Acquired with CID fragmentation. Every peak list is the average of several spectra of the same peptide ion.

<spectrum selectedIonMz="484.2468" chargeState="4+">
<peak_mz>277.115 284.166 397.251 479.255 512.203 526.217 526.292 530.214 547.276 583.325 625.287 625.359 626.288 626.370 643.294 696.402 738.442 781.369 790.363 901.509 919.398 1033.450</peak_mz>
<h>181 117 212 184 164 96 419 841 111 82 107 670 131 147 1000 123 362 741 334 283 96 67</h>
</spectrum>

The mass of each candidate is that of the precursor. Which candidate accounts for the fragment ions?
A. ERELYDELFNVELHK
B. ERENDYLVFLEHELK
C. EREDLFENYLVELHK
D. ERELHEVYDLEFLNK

C (EREDLFENYLVELHK).

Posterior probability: 0.99
Assignments: int. FE (277.12), y2 (284.17), y3 (397.25), int. VELH (479.26), b4-H2O (512.20), y4 (526.29), b4 (530.21), b5-H2O (625.29), y5 (625.36), y5 13C (626.37), b5 (643.29), y6 (738.44), b6 (790.36), y7 (901.51), b7 (919.40), b8 (1033.45)